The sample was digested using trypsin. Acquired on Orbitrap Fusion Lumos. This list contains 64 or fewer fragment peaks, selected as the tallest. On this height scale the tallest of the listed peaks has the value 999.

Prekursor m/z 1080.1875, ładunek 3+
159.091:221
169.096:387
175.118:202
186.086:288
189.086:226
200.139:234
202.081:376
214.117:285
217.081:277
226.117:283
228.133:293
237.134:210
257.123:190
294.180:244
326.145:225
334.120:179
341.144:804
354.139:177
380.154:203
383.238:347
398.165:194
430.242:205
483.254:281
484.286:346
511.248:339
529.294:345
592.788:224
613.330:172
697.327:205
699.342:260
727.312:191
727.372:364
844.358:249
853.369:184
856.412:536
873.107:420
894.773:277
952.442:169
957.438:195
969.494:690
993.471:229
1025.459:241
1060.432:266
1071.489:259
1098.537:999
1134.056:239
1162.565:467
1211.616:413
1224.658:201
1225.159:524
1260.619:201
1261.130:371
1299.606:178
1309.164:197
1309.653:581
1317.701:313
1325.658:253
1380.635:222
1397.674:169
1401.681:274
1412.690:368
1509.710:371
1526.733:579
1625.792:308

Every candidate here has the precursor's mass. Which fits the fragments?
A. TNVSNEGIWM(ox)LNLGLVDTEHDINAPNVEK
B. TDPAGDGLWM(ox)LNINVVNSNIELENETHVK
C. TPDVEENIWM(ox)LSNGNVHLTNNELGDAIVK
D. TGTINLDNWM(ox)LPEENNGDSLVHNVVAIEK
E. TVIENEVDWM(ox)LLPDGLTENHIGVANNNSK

TDPAGDGLWM(ox)LNINVVNSNIELENETHVK, option B. Matches (b and y ions) = 0 for A, 15 for B, 0 for C, 0 for D and 2 for E.

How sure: 0.99
Peak annotations:
y3: 383.24
y4: 484.29
y5: 613.33
y6: 727.37
y7: 856.41
y8: 969.49
y9: 1098.54
y10: 1211.62
y11: 1325.66
y12: 1412.69
y13: 1526.73
y14: 1625.79
b2: 217.08
b8: 727.31
b10: 1060.43
y13-NH3: 1509.71
a2: 189.09
int PAG: 226.12
int DPAG: 341.14
int PAGDG: 398.17
int PAGDGL: 511.25
W immonium: 159.09